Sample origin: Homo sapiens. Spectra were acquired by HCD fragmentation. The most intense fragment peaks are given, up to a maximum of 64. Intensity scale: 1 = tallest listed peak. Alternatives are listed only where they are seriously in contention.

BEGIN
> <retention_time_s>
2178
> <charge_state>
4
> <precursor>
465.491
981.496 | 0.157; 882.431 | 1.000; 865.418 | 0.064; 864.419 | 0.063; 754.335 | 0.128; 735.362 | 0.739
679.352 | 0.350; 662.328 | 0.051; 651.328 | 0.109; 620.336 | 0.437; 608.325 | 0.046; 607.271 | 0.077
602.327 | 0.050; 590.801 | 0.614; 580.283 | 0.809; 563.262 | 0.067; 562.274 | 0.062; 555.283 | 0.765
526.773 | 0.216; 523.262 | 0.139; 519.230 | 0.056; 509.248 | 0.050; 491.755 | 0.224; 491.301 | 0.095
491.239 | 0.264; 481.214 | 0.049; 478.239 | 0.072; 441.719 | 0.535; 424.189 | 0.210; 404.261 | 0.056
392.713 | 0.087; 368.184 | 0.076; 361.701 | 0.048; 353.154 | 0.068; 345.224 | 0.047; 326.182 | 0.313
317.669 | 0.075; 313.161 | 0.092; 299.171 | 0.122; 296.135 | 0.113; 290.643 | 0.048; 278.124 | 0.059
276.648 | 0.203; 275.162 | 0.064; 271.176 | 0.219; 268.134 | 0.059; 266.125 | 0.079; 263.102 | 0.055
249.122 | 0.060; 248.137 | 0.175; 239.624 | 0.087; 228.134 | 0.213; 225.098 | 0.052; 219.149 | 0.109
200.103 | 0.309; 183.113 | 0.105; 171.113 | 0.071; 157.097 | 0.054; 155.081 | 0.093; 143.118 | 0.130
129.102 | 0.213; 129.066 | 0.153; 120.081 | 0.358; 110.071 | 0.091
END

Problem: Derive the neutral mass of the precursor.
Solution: The calculation (m/z − 1.00728) × 4 returns 1857.935 Da.

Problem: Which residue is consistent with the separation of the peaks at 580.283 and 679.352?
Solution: The step is 99.069; valine (V) has residue mass 99.068 and matches it.

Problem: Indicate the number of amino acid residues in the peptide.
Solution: A total of 18 residues.

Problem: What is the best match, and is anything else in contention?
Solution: ASHQVGVAGAVFDESTRK
Probability correct: 99%
Alternative assignments: nothing close

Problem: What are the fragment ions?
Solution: 110.071 = H immonium; 120.081 = F immonium; 129.066 = AG internal; 129.102 = y1-H2O; 143.118 = VA-CO internal; 157.097 = VG internal; 171.113 = VA internal; 200.103 = AGA internal; 225.098 = SH internal; 228.134 = QV internal; 263.102 = FD internal; 266.125 = HQ internal; 278.124 = b3-H2O; 290.643 = b6^2; 296.135 = b3; 299.171 = VAGA internal; 353.154 = SHQ internal; 368.184 = y6^2; 404.261 = y3; 424.189 = b4; 441.719 = y7^2; 523.262 = b5; 526.773 = y9^2; 555.283 = y10^2; 562.274 = b6-H2O; 563.262 = b6-NH3; 580.283 = b6; 590.801 = y11^2; 602.327 = y5-H2O; 620.336 = y5; 662.328 = b7-NH3; 679.352 = b7; 735.362 = y6; 864.419 = y7-H2O; 865.418 = y7-H2O M+1; 882.431 = y7; 981.496 = y8

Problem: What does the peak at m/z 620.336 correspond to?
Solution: m/z 620.336 is labelled y5, which refers to the last 5 residues (ESTRK), charge 1+.

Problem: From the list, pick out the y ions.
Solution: y3, y5, y6, y7, y8, y9, y10 and y11.

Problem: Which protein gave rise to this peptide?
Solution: Nucleoside diphosphate-linked moiety X motif 6 (NUDT6, P53370), residues 140 to 157.